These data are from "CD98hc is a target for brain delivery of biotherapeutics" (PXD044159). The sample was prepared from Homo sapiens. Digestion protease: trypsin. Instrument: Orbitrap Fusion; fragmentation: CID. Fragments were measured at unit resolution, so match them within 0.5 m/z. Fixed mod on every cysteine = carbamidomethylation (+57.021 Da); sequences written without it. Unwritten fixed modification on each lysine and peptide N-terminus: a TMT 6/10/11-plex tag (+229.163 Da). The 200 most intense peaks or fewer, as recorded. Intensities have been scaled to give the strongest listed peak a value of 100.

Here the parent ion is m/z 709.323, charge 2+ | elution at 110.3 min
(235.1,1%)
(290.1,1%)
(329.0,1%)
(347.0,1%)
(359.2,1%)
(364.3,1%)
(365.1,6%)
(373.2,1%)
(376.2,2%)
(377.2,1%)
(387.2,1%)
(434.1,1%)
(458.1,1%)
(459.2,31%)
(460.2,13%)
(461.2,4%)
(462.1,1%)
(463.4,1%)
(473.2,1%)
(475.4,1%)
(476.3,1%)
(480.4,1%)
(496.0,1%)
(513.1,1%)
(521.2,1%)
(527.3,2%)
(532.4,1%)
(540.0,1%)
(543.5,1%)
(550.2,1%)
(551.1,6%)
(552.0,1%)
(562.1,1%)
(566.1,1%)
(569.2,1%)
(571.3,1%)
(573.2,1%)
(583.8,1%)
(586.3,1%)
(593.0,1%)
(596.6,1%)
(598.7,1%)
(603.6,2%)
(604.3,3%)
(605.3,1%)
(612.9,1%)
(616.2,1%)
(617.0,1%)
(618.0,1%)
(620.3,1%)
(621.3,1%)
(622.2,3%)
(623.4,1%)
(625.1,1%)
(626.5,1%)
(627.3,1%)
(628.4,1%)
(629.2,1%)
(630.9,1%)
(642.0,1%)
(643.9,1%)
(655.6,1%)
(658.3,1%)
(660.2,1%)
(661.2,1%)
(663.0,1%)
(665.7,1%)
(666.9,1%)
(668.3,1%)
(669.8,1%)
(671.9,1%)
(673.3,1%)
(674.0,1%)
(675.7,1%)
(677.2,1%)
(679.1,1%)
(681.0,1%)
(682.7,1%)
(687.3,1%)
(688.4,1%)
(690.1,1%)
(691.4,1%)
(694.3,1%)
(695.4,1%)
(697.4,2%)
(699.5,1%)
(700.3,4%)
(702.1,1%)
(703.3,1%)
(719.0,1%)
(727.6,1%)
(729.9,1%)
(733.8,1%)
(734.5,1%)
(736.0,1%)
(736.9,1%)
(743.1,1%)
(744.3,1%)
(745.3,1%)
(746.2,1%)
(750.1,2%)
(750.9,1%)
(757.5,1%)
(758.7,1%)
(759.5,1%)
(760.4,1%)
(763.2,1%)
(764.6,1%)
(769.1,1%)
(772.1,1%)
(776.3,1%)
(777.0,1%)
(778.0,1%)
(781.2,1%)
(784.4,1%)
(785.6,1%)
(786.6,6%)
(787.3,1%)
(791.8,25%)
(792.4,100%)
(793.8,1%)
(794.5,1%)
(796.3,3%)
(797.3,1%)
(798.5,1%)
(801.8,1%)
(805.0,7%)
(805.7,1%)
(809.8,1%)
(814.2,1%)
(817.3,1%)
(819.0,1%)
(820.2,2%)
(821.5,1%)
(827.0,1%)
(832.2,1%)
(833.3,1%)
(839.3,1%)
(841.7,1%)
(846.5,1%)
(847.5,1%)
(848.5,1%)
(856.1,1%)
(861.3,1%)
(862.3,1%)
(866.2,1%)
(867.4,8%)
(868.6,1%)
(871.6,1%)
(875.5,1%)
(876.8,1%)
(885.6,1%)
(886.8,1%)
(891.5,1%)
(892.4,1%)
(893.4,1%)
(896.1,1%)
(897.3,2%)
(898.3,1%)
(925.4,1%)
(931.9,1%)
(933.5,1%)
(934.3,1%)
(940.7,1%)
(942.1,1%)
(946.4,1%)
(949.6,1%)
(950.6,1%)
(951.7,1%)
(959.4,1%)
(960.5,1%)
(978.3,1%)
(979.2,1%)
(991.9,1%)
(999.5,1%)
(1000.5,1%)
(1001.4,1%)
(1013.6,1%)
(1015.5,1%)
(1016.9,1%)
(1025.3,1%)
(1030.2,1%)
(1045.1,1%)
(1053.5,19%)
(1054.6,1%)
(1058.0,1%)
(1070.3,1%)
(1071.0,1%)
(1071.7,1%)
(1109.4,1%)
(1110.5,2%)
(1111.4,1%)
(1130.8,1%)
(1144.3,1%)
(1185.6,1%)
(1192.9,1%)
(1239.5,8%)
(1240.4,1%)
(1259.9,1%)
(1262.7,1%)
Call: YQFQAWGEC [99%]
Theoretical neutral mass: 1416.6335 Da; Explained intensity: 18%; Protein: Pleiotrophin (PTN, P21246); Location: 101-109; Protein's organism: Homo sapiens; Neutral mass: 1416.631 Da
Ion assignments: 1053.5 b6; 1239.5 b8; 867.4 b5; 365.1 y3; 551.1 y4; 700.3 parent-H2O 2+; 604.3 y5-H2O; 796.3 b4; 622.2 y5; 1054.6 b6 isotope; 605.3 y5-H2O isotope; 552.0 y4 isotope; 1240.4 b8 isotope; 797.3 b4 isotope; 868.6 b5 isotope